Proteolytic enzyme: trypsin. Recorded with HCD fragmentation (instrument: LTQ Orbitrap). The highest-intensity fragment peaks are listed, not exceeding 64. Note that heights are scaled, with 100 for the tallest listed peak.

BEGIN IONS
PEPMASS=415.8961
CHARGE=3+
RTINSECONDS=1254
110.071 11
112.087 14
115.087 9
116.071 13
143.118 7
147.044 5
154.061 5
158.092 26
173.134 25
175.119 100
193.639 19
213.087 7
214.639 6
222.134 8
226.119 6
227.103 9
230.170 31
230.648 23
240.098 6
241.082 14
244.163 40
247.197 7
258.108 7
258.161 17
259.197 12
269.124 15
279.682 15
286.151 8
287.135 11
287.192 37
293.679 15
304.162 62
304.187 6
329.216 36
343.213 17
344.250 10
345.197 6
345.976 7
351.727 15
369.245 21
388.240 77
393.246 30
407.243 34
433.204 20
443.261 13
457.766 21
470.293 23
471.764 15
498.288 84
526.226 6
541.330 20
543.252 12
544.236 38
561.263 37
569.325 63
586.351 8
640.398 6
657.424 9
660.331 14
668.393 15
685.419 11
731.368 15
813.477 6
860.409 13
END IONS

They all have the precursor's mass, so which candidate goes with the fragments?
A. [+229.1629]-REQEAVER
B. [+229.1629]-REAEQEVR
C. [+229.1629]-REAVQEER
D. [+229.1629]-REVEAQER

The peptide is [+229.1629]-REAVQEER (C).

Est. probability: 0.99
Matched peaks: 112.087: R-NH3 immonium | 158.092: y1-NH3 | 175.119: y1 | 193.639: b1++ | 230.170: intact tag | 240.098: QE-H2O internal | 258.108: QE internal | 258.161: b2++ | 286.151: y2-H2O | 287.135: y2-NH3 | 293.679: b3++ | 304.162: y2 | 343.213: b4++ | 407.243: b5++ | 433.204: y3 | 471.764: b6++ | 498.288: b2-NH3 | 543.252: y4-H2O | 544.236: y4-NH3 | 561.263: y4 | 569.325: b3-NH3 | 586.351: b3 | 657.424: a4 | 660.331: y5 | 668.393: b4-NH3 | 685.419: b4 | 731.368: y6 | 813.477: b5 | 860.409: y7